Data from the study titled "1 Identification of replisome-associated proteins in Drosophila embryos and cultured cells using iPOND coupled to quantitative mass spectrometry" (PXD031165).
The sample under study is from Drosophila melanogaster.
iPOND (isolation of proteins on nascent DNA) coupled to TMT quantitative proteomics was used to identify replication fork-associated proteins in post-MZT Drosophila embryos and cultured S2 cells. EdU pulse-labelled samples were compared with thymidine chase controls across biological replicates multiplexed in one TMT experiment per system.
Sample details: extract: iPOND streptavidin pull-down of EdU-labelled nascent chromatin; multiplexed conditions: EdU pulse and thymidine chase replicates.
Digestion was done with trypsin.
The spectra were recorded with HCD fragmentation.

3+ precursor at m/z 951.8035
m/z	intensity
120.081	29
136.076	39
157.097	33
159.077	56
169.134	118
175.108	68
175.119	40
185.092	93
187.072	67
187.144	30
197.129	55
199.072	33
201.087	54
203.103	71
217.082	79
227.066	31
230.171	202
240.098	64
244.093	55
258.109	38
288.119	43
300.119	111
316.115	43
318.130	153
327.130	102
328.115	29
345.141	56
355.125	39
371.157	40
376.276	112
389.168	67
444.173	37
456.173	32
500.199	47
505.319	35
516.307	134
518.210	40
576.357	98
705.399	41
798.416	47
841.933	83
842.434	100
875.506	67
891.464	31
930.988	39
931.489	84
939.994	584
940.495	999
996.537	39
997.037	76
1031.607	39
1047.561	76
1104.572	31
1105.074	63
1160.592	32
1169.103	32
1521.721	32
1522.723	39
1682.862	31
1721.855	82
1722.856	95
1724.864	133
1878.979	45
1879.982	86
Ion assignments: 120.08 imm F; 159.08 int. TG; 169.13 int. PV-CO; 175.11 a(2); 185.09 b(2)-H2O; 187.07 int. DA; 197.13 int. PV; 199.07 int. TD-H2O; 201.09 int. AE; 203.10 b(2); 217.08 int. TD; 230.17 cleaved tag; 240.10 int. EQ-H2O; 244.09 int. QD; 258.11 int. EQ; 288.12 int. TDA; 300.12 b(3)-H2O; 316.12 int. DAE; 318.13 b(3); 327.13 int. QDT-H2O; 345.14 int. QDT; 371.16 b(4)-H2O; 376.28 y(1); 389.17 b(4); 444.17 int. DAEQ; 500.20 b(5)-H2O; 505.32 y(2); 516.31 y(7)^2; 518.21 b(5); 576.36 y(3); 705.40 y(4); 798.42 y(13)^2; 841.93 y(14)^2; 842.43 y(14)^2+i; 875.51 y(6); 891.46 y(15)^2; 930.99 y(16)-H2O^2; 931.49 y(16)-H2O^2+i; 939.99 y(16)^2; 940.50 y(16)^2+i; 996.54 y(17)^2; 997.04 y(17)^2+i; 1031.61 y(7); 1104.57 y(19)^2; 1105.07 y(19)^2+i; 1682.86 y(14); 1878.98 y(16); 1879.98 y(16)+i
Interpretation: TTDAEQDTIPVSGSTGFDRGLEAEK[+229.1629] (near certain)
Chemical formula: C117[13C]4H194N31[15N]O47
Precursor mass error: +0.3 ppm
Matched intensity: 85%
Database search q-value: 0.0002
From protein: Heterochromatin protein 1 (Su(var)205, P05205)
Observed mass: 2852.389 Da
Order not shown by the fragments: D7-T8, G13-D18, G20-L21